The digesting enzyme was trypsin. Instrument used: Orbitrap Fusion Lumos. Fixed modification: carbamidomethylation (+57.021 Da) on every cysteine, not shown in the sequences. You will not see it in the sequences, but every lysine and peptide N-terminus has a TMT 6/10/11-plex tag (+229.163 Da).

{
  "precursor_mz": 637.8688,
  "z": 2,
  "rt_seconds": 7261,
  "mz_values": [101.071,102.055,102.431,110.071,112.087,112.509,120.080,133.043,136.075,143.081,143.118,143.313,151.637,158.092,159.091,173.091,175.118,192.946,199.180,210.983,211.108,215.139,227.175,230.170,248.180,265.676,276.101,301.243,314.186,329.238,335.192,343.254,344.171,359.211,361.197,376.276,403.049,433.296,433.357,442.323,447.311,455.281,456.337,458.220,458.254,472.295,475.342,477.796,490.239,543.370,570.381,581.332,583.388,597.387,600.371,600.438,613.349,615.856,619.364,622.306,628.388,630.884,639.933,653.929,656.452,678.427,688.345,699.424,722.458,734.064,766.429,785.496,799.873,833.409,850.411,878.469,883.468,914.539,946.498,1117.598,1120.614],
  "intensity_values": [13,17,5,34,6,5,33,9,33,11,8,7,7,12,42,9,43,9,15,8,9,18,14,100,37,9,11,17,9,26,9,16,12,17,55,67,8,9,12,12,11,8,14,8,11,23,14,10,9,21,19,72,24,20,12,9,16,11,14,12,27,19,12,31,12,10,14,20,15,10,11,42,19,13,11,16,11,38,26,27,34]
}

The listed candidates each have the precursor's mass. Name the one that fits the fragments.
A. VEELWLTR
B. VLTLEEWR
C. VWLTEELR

It's B: VLTLEEWR. Series b and y, matched ions: 3 for A, 11 for B and 3 for C.

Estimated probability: 0.99
Annotation:
mz,ion
175.118,y_1
361.197,y_2
490.239,y_3
833.409,y_6
946.498,y_7
329.238,b_1
442.323,b_2
543.370,b_3
656.452,b_4
785.496,b_5
914.539,b_6
158.092,y_1-NH3
344.171,y_2-NH3
301.243,a_1
102.055,E immonium
112.087,R-NH3 immonium
159.091,W immonium
230.170,cleaved tag